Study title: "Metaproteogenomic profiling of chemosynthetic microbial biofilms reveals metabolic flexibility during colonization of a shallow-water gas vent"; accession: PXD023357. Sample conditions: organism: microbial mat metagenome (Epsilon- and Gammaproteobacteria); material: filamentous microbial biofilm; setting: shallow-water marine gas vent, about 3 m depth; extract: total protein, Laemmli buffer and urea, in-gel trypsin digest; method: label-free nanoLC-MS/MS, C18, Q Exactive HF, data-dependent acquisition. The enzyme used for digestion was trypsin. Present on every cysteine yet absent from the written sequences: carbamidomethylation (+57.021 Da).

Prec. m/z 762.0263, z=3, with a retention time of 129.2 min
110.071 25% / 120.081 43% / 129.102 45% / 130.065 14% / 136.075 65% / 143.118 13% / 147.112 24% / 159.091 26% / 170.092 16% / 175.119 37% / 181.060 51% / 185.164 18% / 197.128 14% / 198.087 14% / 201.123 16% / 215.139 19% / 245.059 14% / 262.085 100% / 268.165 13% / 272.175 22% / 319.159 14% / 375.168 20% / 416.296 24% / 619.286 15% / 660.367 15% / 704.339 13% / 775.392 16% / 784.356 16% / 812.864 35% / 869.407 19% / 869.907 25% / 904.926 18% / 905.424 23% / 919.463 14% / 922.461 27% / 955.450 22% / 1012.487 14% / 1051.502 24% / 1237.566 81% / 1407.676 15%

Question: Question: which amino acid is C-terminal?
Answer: Arginine, R.

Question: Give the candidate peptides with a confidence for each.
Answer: NM[+15.9949]ITALGCGIGEEFDEDKLR
Est. probability: 0.99

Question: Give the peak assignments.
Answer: {"y1": 175.119, "y3": 416.296, "y5": 660.367, "y6": 775.392, "y7": 922.461, "y8": 1051.502, "y10": 1237.566, "y10^2": 619.286, "y12": 1407.676, "y12^2": 704.339, "y13^2": 784.356, "y14^2": 812.864, "y15^2": 869.407, "y16^2": 904.926, "y17^2": 955.450, "b2": 262.085, "b3": 375.168, "b2-CH4SO": 198.087, "b2-NH3": 245.059, "internal-IT-H2O": 197.128, "internal-IT": 215.139, "F immonium": 120.081, "y15^2 isotope": 869.907, "y16^2 isotope": 905.424}

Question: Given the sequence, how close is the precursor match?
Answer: With a calculated m/z of 762.0243, the error comes to +2.6 ppm.

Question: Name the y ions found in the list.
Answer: y1, y3, y5, y6, y7, y8, y10, y12, y13, y14, y15, y16 and y17.

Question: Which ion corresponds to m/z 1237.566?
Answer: The ion at m/z 1237.566 is y10, corresponding to the last 10 residues (GEEFDEDKLR), charge 1+.